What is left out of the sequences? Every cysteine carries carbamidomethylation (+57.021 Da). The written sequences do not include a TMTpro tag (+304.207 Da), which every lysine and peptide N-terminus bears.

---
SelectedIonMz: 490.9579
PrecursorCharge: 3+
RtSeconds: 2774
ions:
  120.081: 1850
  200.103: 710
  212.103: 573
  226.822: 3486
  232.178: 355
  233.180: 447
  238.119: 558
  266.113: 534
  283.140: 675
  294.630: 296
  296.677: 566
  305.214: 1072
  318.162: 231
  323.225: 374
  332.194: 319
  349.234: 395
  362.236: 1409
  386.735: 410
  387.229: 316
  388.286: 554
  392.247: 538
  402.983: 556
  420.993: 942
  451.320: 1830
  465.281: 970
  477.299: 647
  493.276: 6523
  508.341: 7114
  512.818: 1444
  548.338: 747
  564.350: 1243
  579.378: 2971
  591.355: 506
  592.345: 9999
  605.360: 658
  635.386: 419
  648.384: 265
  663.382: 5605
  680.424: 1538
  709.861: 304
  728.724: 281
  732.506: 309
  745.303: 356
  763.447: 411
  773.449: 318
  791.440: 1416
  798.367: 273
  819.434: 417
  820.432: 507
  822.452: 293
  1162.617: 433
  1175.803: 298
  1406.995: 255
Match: GMVAQTAGK, probability 0.99
Mods: only the fixed ones; Intensity explained: 66%; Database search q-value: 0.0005
Matched peaks:
200.103  internal-AQ
305.214  intact tag
362.236  b1
451.320  y1
465.281  a2
493.276  b2
508.341  y2
564.350  a3
579.378  y3
592.345  b3
635.386  a4
663.382  b4
680.424  y4
763.447  a5
791.440  b5

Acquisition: Proteins were proteolysed with trypsin. Note that the instrument was Orbitrap Fusion Lumos.